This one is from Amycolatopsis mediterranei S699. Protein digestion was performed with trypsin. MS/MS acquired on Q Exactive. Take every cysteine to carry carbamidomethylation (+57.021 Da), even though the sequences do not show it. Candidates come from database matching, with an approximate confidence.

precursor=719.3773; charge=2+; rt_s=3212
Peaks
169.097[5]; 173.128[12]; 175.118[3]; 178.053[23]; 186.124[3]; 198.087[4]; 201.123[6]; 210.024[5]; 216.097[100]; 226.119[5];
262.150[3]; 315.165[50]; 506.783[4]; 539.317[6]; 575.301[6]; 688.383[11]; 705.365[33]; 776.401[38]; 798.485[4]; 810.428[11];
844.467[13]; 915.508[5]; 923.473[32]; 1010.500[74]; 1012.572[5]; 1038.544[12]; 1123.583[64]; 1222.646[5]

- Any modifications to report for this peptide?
  No.

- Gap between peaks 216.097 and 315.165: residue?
  They sit 99.068 apart, and that matches valine (V) (residue mass 99.068).

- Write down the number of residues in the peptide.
  A total of 13 residues.

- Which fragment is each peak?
  y1 = 175.118, y2 = 262.150, y6 = 705.365, y7 = 776.401, y8 = 923.473, y9 = 1010.500, y10 = 1123.583, y11 = 1222.646, b2 = 216.097, b3 = 315.165, b2-H2O = 198.087, int(LS-CO) = 173.128, int(LS) = 201.123

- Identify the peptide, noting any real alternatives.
  TNVLSFAGSLWSR
Reliability: 99%

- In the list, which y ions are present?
  y1, y2, y6, y7, y8, y9, y10 and y11.